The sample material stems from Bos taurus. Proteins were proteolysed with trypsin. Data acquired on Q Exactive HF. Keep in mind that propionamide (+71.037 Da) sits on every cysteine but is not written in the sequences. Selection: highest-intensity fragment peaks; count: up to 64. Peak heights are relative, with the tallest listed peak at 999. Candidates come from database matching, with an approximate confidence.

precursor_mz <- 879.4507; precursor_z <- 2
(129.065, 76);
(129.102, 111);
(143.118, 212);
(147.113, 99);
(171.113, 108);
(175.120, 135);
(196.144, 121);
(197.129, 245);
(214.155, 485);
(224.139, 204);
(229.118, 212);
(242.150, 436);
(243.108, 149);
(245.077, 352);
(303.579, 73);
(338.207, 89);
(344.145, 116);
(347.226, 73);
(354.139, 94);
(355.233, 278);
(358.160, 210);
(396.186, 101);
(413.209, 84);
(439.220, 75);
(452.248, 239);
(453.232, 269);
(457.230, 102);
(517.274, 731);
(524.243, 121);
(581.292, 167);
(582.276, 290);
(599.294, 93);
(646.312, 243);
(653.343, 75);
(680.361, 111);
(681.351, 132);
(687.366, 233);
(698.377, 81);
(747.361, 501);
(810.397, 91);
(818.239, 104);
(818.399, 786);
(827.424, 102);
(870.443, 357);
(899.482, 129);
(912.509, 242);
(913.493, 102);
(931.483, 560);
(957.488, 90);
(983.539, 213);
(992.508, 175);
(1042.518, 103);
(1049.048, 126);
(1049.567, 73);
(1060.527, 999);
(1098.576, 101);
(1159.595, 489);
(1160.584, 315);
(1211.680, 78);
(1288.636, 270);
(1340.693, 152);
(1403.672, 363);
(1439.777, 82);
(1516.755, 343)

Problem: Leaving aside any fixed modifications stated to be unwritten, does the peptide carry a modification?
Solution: Negative.

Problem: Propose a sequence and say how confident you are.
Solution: QLLDEVEIATEPTGSR, firm, 99%

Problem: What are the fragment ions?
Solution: y1 (175.12); y5 (517.27); y6 (646.31); y7 (747.36); y8 (818.40); y9 (931.48); y10 (1060.53); y11 (1159.60); y12 (1288.64); y13 (1403.67); y14 (1516.76); b2 (242.15); b3 (355.23); b5 (599.29); b6 (698.38); b7 (827.42); y10-H2O (1042.52); b2-H2O (224.14); b3-NH3 (338.21); b4-H2O (452.25); b4-NH3 (453.23); b5-H2O (581.29); b5-NH3 (582.28); b6-H2O (680.36); b6-NH3 (681.35); b7-NH3 (810.40); a2 (214.16); precursor-H2O++ (870.44); int. LD (229.12); int. DE (245.08); int. DEV (344.15); int. LDE (358.16); int. LDEV (457.23)
Probable co-eluting peptide: GLQNQIANSGLTVELDAPKPQDLSK/3 at m/z 879.47, with y1 (147.11); b2 (171.11); y3 (347.23); y6 (687.37); y8 (912.51); y10 (1098.58); y13 (1439.78)